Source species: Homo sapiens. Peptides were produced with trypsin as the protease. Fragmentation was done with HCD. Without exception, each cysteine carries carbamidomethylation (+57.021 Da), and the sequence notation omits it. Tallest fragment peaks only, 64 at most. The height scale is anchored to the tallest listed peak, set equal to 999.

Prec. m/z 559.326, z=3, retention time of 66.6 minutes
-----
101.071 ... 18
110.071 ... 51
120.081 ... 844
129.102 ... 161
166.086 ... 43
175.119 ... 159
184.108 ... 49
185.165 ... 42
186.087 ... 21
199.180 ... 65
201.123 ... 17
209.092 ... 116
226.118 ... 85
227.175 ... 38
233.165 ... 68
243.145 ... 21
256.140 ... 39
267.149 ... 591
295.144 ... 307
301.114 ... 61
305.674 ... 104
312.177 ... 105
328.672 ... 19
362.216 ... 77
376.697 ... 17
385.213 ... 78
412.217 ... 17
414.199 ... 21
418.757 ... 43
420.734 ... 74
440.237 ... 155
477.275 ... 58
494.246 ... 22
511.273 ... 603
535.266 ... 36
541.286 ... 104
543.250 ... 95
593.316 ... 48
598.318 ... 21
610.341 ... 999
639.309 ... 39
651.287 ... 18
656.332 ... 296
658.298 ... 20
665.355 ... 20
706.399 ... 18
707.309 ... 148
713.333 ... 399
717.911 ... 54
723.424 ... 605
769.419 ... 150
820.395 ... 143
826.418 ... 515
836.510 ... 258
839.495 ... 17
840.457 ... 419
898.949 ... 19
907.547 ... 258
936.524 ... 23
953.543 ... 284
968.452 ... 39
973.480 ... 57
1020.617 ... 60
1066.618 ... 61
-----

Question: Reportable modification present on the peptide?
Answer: No modifications to list.

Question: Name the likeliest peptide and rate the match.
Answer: NKGQDLLALIVAQHR, probability 98%

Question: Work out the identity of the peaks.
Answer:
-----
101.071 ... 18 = immonium Q
110.071 ... 51 = immonium H
120.081 ... 844 = unassigned
129.102 ... 161 = unassigned
166.086 ... 43 = unassigned
175.119 ... 159 = y1+
184.108 ... 49 = unassigned
185.165 ... 42 = unassigned
186.087 ... 21 = int GQ
199.180 ... 65 = int LL-CO
201.123 ... 17 = unassigned
209.092 ... 116 = unassigned
226.118 ... 85 = b2-NH3+
227.175 ... 38 = int LL
233.165 ... 68 = unassigned
243.145 ... 21 = b2+
256.140 ... 39 = y4++
267.149 ... 591 = unassigned
295.144 ... 307 = unassigned
301.114 ... 61 = int GQD
305.674 ... 104 = y5++
312.177 ... 105 = y2+
328.672 ... 19 = b6++
362.216 ... 77 = y6++
376.697 ... 17 = b7-NH3++
385.213 ... 78 = b7++
412.217 ... 17 = b8-NH3++
414.199 ... 21 = int GQDL
418.757 ... 43 = y7++
420.734 ... 74 = b8++
440.237 ... 155 = y3+
477.275 ... 58 = b9++
494.246 ... 22 = y4-NH3+
511.273 ... 603 = y4+
535.266 ... 36 = unassigned
541.286 ... 104 = unassigned
543.250 ... 95 = b5+
593.316 ... 48 = y5-NH3+
598.318 ... 21 = unassigned
610.341 ... 999 = y5+
639.309 ... 39 = b6-NH3+
651.287 ... 18 = unassigned
656.332 ... 296 = b6+
658.298 ... 20 = unassigned
665.355 ... 20 = unassigned
706.399 ... 18 = y6-NH3+
707.309 ... 148 = unassigned
713.333 ... 399 = unassigned
717.911 ... 54 = unassigned
723.424 ... 605 = y6+
769.419 ... 150 = b7+
820.395 ... 143 = unassigned
826.418 ... 515 = unassigned
836.510 ... 258 = y7+
839.495 ... 17 = unassigned
840.457 ... 419 = b8+
898.949 ... 19 = unassigned
907.547 ... 258 = y8+
936.524 ... 23 = unassigned
953.543 ... 284 = b9+
968.452 ... 39 = unassigned
973.480 ... 57 = unassigned
1020.617 ... 60 = unassigned
1066.618 ... 61 = b10+
-----

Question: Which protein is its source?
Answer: Chromodomain-helicase-DNA-binding protein 1-like (CHD1L, Q86WJ1), residues 792 to 806.

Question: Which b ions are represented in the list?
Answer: b2, b5, b6, b7, b8, b9 and b10.

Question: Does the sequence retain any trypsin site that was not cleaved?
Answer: 1 altogether: after K2.